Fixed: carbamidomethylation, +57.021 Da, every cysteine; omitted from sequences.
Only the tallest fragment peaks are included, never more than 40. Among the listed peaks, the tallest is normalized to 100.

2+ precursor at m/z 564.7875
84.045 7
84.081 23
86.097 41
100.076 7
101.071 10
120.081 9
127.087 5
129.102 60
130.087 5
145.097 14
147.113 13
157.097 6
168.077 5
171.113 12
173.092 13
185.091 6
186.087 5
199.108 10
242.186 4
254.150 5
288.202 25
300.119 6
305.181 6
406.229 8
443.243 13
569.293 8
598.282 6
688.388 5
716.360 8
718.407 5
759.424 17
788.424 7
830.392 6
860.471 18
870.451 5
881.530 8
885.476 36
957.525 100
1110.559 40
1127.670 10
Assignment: QGINFYTGTK (almost certain, 99%)
PTMs: none
Theoretical neutral mass: 1127.5611 Da
Precursor mass error: -0.6 ppm
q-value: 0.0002
Protein: methylmalonate-semialdehyde dehydrogenase (CoA acylating) (NEMVEDRAFT_v1g177644, A7RGP1)
Observed mass: 1127.560 Da
Residues whose order the peaks leave open: Q1-G2, G8-T9
Interpreted peaks: 147.11: y1, 305.18: y3, 406.23: y4, 569.29: y5, 716.36: y6, 830.39: y7, 186.09: b2, 129.10: y1-H2O, 130.09: y1-NH3, 168.08: b2-H2O, 101.07: a1, 84.05: Q-NH3 immonium, 84.08: K-NH3 immonium, 86.10: L/I immonium, 120.08: F immonium

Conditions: The specimen is from Nematostella vectensis. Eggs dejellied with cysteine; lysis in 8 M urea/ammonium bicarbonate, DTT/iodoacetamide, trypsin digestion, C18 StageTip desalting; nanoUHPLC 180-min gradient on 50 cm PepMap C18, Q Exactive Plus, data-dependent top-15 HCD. Peptides were produced with trypsin as the protease. The software merged each recognised isotope cluster into one peak at charge 1.